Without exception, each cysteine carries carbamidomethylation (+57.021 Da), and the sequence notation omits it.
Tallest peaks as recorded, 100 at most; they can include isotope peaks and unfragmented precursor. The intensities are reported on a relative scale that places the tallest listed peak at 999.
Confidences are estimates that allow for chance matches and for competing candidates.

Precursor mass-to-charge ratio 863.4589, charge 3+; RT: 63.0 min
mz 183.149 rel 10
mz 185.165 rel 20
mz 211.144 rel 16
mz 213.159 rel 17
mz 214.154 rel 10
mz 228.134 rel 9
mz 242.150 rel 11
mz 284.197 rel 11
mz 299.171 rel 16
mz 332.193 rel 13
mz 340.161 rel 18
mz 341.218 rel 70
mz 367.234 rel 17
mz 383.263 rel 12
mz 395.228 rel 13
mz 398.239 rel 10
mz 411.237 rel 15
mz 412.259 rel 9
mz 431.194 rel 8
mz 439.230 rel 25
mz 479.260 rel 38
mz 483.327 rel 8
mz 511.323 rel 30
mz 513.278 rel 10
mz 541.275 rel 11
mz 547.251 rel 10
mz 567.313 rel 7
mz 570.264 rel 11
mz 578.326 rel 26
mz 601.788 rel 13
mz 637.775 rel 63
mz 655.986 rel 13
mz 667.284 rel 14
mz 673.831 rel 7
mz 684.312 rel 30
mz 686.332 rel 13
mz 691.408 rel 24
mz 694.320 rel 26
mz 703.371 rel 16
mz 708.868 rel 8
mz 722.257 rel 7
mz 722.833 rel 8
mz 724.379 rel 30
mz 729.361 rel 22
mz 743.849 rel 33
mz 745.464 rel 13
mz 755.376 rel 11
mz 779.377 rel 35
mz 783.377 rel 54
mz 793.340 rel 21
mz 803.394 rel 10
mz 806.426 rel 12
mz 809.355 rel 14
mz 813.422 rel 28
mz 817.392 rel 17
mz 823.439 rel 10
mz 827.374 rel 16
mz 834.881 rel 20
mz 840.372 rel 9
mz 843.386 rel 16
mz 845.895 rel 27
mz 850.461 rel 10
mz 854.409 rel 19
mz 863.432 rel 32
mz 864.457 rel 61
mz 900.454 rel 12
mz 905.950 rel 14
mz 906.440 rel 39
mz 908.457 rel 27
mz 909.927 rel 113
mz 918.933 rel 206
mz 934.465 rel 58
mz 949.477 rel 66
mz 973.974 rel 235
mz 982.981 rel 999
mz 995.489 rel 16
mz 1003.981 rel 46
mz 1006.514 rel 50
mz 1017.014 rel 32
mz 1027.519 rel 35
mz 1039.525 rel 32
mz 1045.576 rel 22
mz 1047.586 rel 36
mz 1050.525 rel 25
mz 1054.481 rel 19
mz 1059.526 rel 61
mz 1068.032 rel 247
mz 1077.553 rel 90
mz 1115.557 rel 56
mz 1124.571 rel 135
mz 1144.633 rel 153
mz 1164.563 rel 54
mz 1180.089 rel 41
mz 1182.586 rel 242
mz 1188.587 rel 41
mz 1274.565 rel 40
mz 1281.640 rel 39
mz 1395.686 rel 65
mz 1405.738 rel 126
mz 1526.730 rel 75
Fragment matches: none
Candidate sequences: no peptide assigned

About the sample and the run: The sample was prepared from Polytomella sp. SAG 198.80. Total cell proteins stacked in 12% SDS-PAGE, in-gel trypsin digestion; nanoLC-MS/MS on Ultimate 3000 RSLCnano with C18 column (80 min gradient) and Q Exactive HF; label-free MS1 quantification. Digestion protease: trypsin. The instrument was Q Exactive HF.